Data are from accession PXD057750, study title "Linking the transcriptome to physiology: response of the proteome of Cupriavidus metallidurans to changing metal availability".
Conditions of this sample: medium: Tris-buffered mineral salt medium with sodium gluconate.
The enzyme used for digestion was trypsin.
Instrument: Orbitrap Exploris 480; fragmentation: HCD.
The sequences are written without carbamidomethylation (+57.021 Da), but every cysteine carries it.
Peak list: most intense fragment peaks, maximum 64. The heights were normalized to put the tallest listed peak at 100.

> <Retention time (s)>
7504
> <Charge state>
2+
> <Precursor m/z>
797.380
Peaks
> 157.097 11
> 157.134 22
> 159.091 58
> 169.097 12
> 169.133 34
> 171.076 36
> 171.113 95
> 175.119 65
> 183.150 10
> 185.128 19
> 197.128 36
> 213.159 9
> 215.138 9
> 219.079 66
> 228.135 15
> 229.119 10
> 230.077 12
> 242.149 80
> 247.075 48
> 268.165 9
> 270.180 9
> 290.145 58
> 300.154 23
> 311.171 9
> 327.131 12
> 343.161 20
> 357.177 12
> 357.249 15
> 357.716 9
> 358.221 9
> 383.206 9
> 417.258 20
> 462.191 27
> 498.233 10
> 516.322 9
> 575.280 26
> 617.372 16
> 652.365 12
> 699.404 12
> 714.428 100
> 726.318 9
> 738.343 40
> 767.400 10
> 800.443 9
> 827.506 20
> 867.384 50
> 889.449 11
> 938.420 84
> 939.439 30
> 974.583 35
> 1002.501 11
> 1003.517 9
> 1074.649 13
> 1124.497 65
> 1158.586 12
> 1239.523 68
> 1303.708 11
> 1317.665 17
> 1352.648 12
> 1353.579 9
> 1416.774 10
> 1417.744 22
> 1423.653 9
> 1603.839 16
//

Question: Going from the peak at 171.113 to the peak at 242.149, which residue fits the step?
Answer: Measured gap 71.036 versus residue mass 71.037: a match to alanine (A).

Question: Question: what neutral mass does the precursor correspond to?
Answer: 1592.745 Da, obtained as 2 × (m/z − 1.00728).

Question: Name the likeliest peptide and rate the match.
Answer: GLALDWAEYIGDDR
Match confidence: 99%

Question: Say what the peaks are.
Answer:
m/z 157.13: LA-CO internal
m/z 159.09: imm(W)
m/z 171.11: b2
m/z 175.12: y1
m/z 185.13: LA internal
m/z 229.12: LD internal
m/z 242.15: b3
m/z 290.15: y2
m/z 300.15: ALD internal
m/z 462.19: y4
m/z 575.28: y5
m/z 738.34: y6
m/z 867.38: y7
m/z 938.42: y8
m/z 1124.50: y9
m/z 1239.52: y10
m/z 1423.65: y12

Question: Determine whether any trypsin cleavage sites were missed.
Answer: Zero missed sites.